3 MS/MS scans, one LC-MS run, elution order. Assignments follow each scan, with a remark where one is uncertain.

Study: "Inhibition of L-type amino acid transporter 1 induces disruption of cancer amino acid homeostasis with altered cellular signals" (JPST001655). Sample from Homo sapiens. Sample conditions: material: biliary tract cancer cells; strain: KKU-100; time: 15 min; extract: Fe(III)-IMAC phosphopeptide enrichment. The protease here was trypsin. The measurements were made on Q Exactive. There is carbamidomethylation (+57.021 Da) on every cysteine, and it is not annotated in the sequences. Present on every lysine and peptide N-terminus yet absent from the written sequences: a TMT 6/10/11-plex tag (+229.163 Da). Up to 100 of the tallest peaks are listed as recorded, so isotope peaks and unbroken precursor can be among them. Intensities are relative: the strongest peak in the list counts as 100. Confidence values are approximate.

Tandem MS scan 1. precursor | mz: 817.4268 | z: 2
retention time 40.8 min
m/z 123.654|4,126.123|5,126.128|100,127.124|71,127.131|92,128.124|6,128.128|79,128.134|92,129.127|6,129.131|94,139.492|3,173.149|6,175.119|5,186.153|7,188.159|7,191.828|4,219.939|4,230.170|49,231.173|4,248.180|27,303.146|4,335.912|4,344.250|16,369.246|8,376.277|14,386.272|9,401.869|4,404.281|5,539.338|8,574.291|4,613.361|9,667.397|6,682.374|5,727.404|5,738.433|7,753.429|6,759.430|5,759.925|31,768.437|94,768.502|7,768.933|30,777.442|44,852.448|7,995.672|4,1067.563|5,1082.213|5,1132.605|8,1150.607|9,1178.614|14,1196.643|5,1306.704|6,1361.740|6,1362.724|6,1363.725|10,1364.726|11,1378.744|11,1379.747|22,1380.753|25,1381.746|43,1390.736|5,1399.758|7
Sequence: RT[Phospho]GSNAAQYK (confidence 0.55); or RTGS[Phospho]NAAQYK (confidence 0.45)
These differ only in where the modification sits.
Source protein: Actin filament-associated protein 1 (AFAP1, Q8N556) | Measured neutral mass: 1632.839 Da
Fragment ions under the best match:
- y1+, 376.277
- y2+, 539.338
- y3+, 667.397
- y4+, 738.433
- y8+, 1067.563
- b1+, 386.272
- y9-H3PO4+, 1150.607
- b4-H3PO4+, 613.361
- b5-H3PO4+, 727.404
- prec-H3PO4++, 768.437
- tag ion, 230.170
- tag reporter, 126.123
- tag reporter, 126.128
- tag reporter, 127.124
- tag reporter, 127.131
- tag reporter, 128.124
- tag reporter, 128.128
- tag reporter, 128.134
- tag reporter, 129.127
- tag reporter, 129.131
- tag ion M+1, 231.173
- prec-H3PO4++ M+1, 768.933

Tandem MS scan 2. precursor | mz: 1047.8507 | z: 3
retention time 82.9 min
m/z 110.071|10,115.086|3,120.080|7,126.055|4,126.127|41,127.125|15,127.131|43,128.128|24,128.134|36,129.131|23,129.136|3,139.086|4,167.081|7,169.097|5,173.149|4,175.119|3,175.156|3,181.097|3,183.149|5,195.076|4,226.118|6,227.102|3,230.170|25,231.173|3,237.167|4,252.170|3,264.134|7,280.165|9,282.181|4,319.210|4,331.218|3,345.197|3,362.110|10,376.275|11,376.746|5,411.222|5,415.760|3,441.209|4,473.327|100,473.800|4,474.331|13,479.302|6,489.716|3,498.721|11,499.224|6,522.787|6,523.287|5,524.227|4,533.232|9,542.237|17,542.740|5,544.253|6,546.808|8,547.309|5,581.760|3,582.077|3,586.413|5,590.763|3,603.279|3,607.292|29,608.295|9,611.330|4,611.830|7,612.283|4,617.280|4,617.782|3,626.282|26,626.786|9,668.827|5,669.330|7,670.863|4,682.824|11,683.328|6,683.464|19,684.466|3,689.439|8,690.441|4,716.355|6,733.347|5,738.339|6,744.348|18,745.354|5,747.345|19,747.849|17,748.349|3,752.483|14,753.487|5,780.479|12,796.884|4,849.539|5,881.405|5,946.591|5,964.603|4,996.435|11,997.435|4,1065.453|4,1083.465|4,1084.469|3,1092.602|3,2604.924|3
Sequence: DFDHHDSPALEVFTEQPPS[Phospho]PLPK (confidence 0.99)
Formula: C134[13C]8H212N31[15N]2O45P | Calculated monoisotopic mass: 3140.5262 Da | Precursor mass error: +1.3 ppm | Bonds covered: 16 of 22 | Source protein: Transmembrane protein 131 (TMEM131, Q92545) | Measured neutral mass: 3140.530 Da | Order not shown by the fragments: F2-D3, F13-Q16, P17-S19
Fragment ions:
- y1+, 376.275
- y2+, 473.327
- y2++, 237.167
- y3+, 586.413
- y4+, 683.464
- y7++, 522.787
- b1+, 345.197
- b3+, 607.292
- b4+, 744.348
- b5+, 881.405
- b5++, 441.209
- b6+, 996.435
- b6++, 498.721
- b7+, 1083.465
- b7++, 542.237
- b8++, 590.763
- b9++, 626.282
- b10++, 682.824
- b11++, 747.345
- b12++, 796.884
- y5-H3PO4+, 752.483
- y5-H3PO4++, 376.746
- y6-H3PO4+, 849.539
- y7-H3PO4+, 946.591
- y7-H3PO4++, 473.800
- b6-H2O++, 489.716
- b7-H2O+, 1065.453
- b7-H2O++, 533.232
- b8-H2O++, 581.760
- b9-H2O++, 617.280
- b11-H2O++, 738.339
- a4+, 716.355
- internal PA, 169.097
- internal QP, 226.118
- internal PAL, 282.181
- internal PPS[Phospho], 362.110
- internal PALE, 411.222
- imm. H, 110.071
- imm. F, 120.080
- tag ion, 230.170
- tag reporter, 126.127
- tag reporter, 127.125
- tag reporter, 127.131
- tag reporter, 128.128
- tag reporter, 128.134
- tag reporter, 129.131
- tag reporter, 129.136
- tag ion M+1, 231.173
- y2+ M+1, 474.331
- b6++ M+1, 499.224
- y7++ M+1, 523.287
- b7++ M+1, 542.740
- b3+ M+1, 608.295
- b9-H2O++ M+1, 617.782
- b9++ M+1, 626.786
- b10++ M+1, 683.328
- y4+ M+1, 684.466
- b4+ M+1, 745.354
- b11++ M+1, 747.849
- b11++ M+2, 748.349
- y5-H3PO4+ M+1, 753.487
- b6+ M+1, 997.435
- b7+ M+1, 1084.469

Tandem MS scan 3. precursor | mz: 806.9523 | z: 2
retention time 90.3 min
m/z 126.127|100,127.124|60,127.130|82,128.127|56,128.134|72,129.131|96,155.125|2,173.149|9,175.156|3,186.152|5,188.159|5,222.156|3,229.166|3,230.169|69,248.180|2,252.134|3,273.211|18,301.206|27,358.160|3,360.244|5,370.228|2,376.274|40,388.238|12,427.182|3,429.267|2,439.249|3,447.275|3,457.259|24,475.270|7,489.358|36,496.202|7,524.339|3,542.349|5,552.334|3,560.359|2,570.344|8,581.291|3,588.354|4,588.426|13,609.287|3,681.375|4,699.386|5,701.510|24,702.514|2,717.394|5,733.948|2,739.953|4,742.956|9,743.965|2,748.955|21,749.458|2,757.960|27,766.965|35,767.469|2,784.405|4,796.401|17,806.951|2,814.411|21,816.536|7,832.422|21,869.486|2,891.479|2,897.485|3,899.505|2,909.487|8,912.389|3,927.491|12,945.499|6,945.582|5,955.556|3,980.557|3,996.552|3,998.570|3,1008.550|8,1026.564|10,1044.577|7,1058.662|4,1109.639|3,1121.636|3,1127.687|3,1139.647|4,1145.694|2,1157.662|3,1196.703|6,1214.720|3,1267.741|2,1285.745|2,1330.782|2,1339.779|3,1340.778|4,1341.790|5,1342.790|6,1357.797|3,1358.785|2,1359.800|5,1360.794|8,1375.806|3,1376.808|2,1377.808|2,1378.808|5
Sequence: ASS[Phospho]LEDLVLK (confidence 0.98)
Formula: C63[13C]8H124N13[15N]2O24P | Calculated monoisotopic mass: 1611.8890 Da | Precursor mass error: +0.6 ppm | Bonds covered: 9 of 9 | Source protein: Superkiller complex protein 2 (SKIC2, Q15477) | Measured neutral mass: 1611.890 Da | Order not shown by the fragments: none
Fragment ions:
- y1+, 376.274
- y2+, 489.358
- y3+, 588.426
- y4+, 701.510
- y5+, 816.536
- y6+, 945.582
- y7+, 1058.662
- b1+, 301.206
- b2+, 388.238
- b6+, 912.389
- y8-H3PO4+, 1127.687
- y9-H3PO4+, 1214.720
- b2-H2O+, 370.228
- b3-H3PO4+, 457.259
- b4-H3PO4+, 570.344
- b5-H3PO4+, 699.386
- b6-H3PO4+, 814.411
- b7-H3PO4+, 927.491
- b8-H3PO4+, 1026.564
- b9-H3PO4+, 1139.647
- a1+, 273.211
- a2+, 360.244
- prec-H3PO4++, 757.960
- prec++, 806.951
- internal LED, 358.160
- tag ion, 230.169
- tag reporter, 126.127
- tag reporter, 127.124
- tag reporter, 127.130
- tag reporter, 128.127
- tag reporter, 128.134
- tag reporter, 129.131
- y4+ M+1, 702.514